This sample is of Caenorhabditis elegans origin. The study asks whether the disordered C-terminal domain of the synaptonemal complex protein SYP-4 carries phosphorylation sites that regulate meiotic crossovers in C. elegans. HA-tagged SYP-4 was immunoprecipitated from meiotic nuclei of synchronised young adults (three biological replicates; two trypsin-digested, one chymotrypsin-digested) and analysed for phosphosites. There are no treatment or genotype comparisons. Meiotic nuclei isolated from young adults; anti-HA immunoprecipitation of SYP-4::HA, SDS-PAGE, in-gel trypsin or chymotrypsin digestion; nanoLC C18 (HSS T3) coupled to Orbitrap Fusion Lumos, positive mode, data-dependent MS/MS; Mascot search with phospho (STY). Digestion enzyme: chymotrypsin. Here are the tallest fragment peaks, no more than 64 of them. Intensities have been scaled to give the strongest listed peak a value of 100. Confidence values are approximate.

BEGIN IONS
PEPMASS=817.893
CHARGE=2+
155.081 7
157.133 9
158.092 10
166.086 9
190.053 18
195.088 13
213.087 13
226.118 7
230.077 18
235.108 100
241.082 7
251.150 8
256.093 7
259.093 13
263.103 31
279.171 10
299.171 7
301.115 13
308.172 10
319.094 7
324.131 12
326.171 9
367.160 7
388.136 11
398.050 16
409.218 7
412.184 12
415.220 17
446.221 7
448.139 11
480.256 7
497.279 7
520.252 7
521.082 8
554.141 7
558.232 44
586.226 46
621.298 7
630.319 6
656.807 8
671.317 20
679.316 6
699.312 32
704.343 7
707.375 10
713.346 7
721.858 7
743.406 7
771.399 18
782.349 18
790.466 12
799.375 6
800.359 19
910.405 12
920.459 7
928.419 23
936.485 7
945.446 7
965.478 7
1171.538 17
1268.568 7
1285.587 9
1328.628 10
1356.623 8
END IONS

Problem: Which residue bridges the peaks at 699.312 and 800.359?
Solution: Here the gap is 101.047, a match for threonine (T) with its residue mass of 101.048.

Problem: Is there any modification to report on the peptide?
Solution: No, nothing to report.

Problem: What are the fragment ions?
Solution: y1 166.086 | int(GH) 195.088 | int(DN) 230.077 | a2 235.108 | int(HL) 251.150 | b2 263.103 | y2 279.171 | int(NAL) 299.171 | int(DNA) 301.115 | int(GHL) 308.172 | int(EGH) 324.131 | y7-H2O^2+ 409.218 | int(HLTQ) 480.256 | b9-NH3^2+ 520.252 | a5 558.232 | b5 586.226 | a6 671.317 | b6 699.312 | y6 707.375 | b7-H2O 782.349 | b7 800.359 | b8-H2O 910.405 | b8 928.419 | y8 936.485 | b10 1171.538 | b11-NH3 1268.568 | b11 1285.587 | a12 1328.628 | b12 1356.623

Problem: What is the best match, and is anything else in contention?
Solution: DFEGHLTQKDNALF - high, 99%

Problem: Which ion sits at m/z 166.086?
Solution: The identity of the m/z 166.086 peak is y1: the last residue (F), charge 1+.

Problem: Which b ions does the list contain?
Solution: b2, b5, b6, b7, b8, b10, b11 and b12.